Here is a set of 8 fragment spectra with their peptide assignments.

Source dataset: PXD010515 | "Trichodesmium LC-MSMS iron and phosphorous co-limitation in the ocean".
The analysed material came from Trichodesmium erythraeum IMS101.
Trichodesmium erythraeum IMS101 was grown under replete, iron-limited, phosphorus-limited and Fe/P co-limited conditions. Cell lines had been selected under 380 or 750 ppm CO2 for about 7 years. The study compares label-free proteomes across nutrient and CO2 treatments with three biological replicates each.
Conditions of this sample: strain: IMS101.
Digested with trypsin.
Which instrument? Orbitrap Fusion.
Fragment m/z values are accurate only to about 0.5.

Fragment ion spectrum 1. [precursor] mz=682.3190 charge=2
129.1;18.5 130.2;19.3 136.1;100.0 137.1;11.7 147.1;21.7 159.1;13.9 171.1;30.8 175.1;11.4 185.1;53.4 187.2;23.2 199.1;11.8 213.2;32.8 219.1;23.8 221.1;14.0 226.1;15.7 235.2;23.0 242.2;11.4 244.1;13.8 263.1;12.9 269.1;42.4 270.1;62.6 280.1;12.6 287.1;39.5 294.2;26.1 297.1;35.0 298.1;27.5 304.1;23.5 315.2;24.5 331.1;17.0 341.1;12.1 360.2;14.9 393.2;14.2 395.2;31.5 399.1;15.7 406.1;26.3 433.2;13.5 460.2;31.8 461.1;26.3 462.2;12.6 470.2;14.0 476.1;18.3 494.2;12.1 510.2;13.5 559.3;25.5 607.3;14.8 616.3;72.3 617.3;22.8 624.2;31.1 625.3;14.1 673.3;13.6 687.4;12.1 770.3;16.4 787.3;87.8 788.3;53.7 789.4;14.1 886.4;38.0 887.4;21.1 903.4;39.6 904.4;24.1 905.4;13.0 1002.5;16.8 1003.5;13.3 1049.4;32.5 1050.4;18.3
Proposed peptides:
1. QWYVYNDTFK [almost certain, 99%]
Molecular formula: C66H86N14O18
Calculated mass: 1362.6245 Da
Mass error: -0.7 ppm
Backbone bonds with an ion: 8 of 9
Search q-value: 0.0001
Protein: Cupin 4 (Tery_3032, Q10ZZ1)
Matched peaks:
mz,ion
147.1,y1
294.2,y2
395.2,y3
510.2,y4
624.2,y5
787.3,y6
886.4,y7
1049.4,y8
315.2,b2
129.1,y1-H2O
770.3,y6-NH3
297.1,b2-H2O
460.2,b3-H2O
559.3,b4-H2O
287.1,a2
673.3,precursor-H2O 2+
136.1,imm(Y)
159.1,imm(W)
625.3,y5 13C
788.3,y6 13C
887.4,y7 13C
1050.4,y8 13C

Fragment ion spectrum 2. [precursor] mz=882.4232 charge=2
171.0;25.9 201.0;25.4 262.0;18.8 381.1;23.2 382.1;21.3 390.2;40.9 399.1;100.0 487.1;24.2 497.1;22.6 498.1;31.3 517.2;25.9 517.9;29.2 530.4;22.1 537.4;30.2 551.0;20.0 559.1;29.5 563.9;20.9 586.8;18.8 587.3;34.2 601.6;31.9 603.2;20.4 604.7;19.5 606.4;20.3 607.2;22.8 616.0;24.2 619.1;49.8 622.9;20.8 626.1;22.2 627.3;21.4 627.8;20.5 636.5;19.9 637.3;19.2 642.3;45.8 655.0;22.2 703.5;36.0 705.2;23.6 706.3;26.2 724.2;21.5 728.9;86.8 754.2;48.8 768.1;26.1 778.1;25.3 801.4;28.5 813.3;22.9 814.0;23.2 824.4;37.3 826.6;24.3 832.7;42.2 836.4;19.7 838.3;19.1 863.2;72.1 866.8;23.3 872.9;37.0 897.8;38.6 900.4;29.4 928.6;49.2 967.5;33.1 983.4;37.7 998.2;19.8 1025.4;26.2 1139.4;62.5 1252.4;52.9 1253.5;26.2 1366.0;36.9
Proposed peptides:
1. FNHILVDEYQDTNR [highly likely, 90%]
Molecular formula: C77H114N22O26
Calculated mass: 1762.8275 Da
Mass error: +2.5 ppm
Backbone bonds with an ion: 6 of 13
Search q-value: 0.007
Protein: ATP-dependent DNA helicase (Tery_4232, Q10WZ1)
Matched peaks:
mz,ion
390.2,y3
1139.4,y9
1252.4,y10
1366.0,y11
262.0,b2
399.1,b3
724.2,b6
487.1,y4-H2O
381.1,b3-H2O
607.2,b5-H2O
706.3,b6-H2O
1253.5,y10 13C

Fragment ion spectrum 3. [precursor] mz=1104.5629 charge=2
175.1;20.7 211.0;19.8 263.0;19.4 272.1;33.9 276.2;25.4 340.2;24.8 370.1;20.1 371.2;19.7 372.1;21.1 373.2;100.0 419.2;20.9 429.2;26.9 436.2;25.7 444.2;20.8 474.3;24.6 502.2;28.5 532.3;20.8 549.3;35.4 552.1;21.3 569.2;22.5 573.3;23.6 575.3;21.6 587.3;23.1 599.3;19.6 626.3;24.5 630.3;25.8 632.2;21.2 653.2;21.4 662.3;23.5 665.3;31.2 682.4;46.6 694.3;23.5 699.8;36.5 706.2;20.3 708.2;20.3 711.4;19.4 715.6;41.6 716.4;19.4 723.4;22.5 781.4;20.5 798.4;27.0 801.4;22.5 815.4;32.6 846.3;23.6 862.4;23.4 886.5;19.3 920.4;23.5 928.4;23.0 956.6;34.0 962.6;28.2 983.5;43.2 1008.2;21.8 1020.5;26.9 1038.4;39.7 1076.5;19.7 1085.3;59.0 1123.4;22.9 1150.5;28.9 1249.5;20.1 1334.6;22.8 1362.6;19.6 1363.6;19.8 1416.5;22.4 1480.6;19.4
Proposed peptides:
1. IFSNQNAALVFTEGELTPEK [highly likely, 90%]
Molecular formula: C99H154N24O33
Calculated mass: 2207.1110 Da
Mass error: +0.1 ppm
Backbone bonds with an ion: 8 of 19
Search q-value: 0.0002
Protein: UDP-N-acetylglucosamine--N-acetylmuramyl-(pentapeptide) pyrophosphoryl-undecaprenol N-acetylglucosamine transferase (murG, Q119X8)
Matched peaks:
mz,ion
276.2,y2
373.2,y3
474.3,y4
587.3,y5
716.4,y6
1150.5,y10
1249.5,y11
1362.6,y12
846.3,b8
569.2,y5-H2O
444.2,b4-H2O
573.3,b5-NH3
1363.6,y12 13C

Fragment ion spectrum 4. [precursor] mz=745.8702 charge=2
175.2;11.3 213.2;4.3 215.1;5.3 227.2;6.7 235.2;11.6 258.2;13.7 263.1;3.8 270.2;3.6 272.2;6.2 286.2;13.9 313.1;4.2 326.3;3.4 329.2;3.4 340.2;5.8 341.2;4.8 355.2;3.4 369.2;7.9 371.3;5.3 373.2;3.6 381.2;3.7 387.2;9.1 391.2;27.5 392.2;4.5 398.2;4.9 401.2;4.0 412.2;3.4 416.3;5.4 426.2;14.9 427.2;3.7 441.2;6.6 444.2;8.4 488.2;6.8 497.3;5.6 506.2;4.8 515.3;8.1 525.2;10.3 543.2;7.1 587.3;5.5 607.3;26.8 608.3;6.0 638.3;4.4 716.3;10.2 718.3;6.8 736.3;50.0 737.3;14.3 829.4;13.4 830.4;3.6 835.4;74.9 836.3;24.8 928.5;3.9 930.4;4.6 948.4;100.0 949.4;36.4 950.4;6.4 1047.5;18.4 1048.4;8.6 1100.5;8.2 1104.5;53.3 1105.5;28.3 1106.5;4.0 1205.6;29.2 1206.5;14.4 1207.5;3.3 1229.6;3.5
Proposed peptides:
1. DGLTGVLVETDSER [almost certain, 99%]
Molecular formula: C61H103N17O26
Calculated mass: 1489.7260 Da
Mass error: -0.1 ppm
Backbone bonds with an ion: 10 of 13
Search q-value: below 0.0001
Protein: UDP-glucose 6-dehydrogenase (Tery_2477, Q111Y8)
Matched peaks:
mz,ion
175.2,y1
391.2,y3
506.2,y4
607.3,y5
736.3,y6
835.4,y7
948.4,y8
1047.5,y9
1104.5,y10
1205.6,y11
286.2,b3
387.2,b4
444.2,b5
543.2,b6
1100.5,b11
373.2,y3-H2O
488.2,y4-H2O
718.3,y6-H2O
930.4,y8-H2O
369.2,b4-H2O
426.2,b5-H2O
525.2,b6-H2O
638.3,b7-H2O
258.2,a3
416.3,a5
515.3,a6
392.2,y3 13C
427.2,b5-H2O 13C
608.3,y5 13C
737.3,y6 13C
836.3,y7 13C
949.4,y8 13C
1048.4,y9 13C
1105.5,y10 13C
1206.5,y11 13C

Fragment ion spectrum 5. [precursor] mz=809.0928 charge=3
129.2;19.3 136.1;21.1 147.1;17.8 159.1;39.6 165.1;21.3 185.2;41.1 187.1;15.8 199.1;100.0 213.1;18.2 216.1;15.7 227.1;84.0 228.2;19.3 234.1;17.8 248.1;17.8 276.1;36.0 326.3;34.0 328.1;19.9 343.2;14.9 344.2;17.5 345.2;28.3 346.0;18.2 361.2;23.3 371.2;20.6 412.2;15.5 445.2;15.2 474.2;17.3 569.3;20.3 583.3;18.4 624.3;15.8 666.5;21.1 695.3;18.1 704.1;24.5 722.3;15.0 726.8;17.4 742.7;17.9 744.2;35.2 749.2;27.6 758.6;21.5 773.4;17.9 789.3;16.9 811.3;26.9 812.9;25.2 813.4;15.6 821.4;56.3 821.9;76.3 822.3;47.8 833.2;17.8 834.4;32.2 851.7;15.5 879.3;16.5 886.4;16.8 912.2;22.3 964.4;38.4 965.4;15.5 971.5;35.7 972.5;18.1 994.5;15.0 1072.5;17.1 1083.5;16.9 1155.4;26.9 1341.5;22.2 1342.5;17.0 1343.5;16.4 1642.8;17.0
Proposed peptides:
1. IIVIDDDPTGSQTVHSC[Carbamidomethyl]LLLTK [almost certain, 99%]
Molecular formula: C105H177N27O36S
Calculated mass: 2424.2570 Da
Mass error: -0.2 ppm
Backbone bonds with an ion: 11 of 21
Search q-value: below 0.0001
Protein: Type III effector Hrp-dependent outers (Tery_1764, Q114Q0)
Matched peaks:
mz,ion
147.1,y1
248.1,y2
361.2,y3
474.2,y4
834.4,y7
971.5,y8
722.3,y13 2+
821.9,y15 2+
879.3,y16 2+
227.1,b2
326.3,b3
343.2,y3-H2O
344.2,y3-NH3
569.3,y5-H2O
199.1,a2
972.5,y8 13C

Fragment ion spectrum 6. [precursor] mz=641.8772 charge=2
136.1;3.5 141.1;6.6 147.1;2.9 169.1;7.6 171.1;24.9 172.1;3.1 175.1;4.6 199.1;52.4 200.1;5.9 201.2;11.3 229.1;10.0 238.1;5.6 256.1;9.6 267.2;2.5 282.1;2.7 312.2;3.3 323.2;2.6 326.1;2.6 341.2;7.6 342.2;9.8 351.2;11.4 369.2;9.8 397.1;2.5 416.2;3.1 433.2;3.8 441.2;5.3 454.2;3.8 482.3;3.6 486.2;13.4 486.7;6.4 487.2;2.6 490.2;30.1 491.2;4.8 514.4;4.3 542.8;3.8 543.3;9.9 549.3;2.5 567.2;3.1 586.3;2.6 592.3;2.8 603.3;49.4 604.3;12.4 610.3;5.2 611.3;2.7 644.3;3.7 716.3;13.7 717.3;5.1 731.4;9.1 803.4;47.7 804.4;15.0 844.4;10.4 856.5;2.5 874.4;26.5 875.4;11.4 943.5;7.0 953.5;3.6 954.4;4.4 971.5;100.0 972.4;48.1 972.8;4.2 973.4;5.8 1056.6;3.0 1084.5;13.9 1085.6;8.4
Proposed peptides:
1. VVLPASIIGNSGR [almost certain, 99%]
Molecular formula: C56H99N17O17
Calculated mass: 1281.7405 Da
Mass error: -0.5 ppm
Backbone bonds with an ion: 10 of 12
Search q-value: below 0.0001
Protein: Transferase hexapeptide repeat (Tery_3847, Q10XY5)
Matched peaks:
mz,ion
175.1,y1
433.2,y4
490.2,y5
603.3,y6
716.3,y7
803.4,y8
874.4,y9
971.5,y10
486.2,y10 2+
1084.5,y11
543.3,y11 2+
592.3,y12 2+
199.1,b2
312.2,b3
567.2,b6
416.2,y4-NH3
586.3,y6-NH3
856.5,y9-H2O
953.5,y10-H2O
954.4,y10-NH3
549.3,b6-H2O
171.1,a2
491.2,y5 13C
604.3,y6 13C
717.3,y7 13C
804.4,y8 13C
875.4,y9 13C
972.4,y10 13C
1085.6,y11 13C

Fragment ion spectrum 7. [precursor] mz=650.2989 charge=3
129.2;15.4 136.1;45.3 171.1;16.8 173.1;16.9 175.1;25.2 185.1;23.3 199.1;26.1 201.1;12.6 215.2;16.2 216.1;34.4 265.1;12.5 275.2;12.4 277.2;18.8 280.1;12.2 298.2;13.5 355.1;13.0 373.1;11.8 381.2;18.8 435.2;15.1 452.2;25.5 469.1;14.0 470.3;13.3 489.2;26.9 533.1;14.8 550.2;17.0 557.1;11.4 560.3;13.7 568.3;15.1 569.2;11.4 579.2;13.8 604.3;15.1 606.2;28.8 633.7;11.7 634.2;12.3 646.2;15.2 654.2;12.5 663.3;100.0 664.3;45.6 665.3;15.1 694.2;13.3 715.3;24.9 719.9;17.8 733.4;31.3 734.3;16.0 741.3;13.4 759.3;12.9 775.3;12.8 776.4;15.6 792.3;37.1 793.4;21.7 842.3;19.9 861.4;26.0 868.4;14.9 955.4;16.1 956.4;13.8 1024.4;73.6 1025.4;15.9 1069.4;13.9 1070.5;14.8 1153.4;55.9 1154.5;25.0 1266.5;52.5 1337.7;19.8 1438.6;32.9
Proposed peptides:
1. FEGQATVFNYEGGPNYR [almost certain, 99%]
Molecular formula: C88H121N23O28
Calculated mass: 1947.8751 Da
Mass error: -0.1 ppm
Backbone bonds with an ion: 11 of 16
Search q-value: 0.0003
Protein: UBA/THIF-type NAD/FAD binding fold (Tery_1108, Q116V2)
Matched peaks:
mz,ion
175.1,y1
452.2,y3
275.2,y4 2+
663.3,y6
792.3,y7
955.4,y8
1069.4,y9
277.2,b2
533.1,b5
634.2,b6
733.4,b7
579.2,b10 2+
435.2,y3-NH3
646.2,y6-NH3
775.3,y7-NH3
469.1,y8-H2O 2+
715.3,b7-H2O
606.2,y5 or a6
136.1,imm(Y)
664.3,y6 13C
734.3,b7 13C
793.4,y7 13C

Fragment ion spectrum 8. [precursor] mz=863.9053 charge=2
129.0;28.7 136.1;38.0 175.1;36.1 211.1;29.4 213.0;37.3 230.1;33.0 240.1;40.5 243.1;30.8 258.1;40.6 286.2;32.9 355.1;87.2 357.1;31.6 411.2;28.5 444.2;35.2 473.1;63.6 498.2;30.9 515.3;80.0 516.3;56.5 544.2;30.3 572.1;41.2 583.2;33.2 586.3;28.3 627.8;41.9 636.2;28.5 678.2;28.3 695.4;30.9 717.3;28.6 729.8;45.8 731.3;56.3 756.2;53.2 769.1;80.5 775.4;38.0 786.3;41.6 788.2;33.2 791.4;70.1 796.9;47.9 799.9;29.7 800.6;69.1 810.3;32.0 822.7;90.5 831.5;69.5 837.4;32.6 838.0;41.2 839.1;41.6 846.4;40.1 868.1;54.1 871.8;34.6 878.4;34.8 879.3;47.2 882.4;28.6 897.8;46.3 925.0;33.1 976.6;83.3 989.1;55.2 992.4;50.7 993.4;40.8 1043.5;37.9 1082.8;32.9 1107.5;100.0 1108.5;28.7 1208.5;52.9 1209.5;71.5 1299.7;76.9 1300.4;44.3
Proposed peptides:
1. QENFTDNFTDNLIR [almost certain, 99%]
Molecular formula: C74H111N21O27
Calculated mass: 1725.7958 Da
Mass error: +0.1 ppm
Backbone bonds with an ion: 10 of 13
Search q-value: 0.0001
Protein: Peptidase C14, caspase catalytic subunit p20 (Tery_2471, Q111Z3)
Matched peaks:
mz,ion
175.1,y1
515.3,y4
731.3,y6
878.4,y7
992.4,y8
1107.5,y9
1208.5,y10
678.2,y11 2+
799.9,y13 2+
258.1,b2
240.1,b2-H2O
717.3,b6-H2O
230.1,a2
993.4,y8 13C
1108.5,y9 13C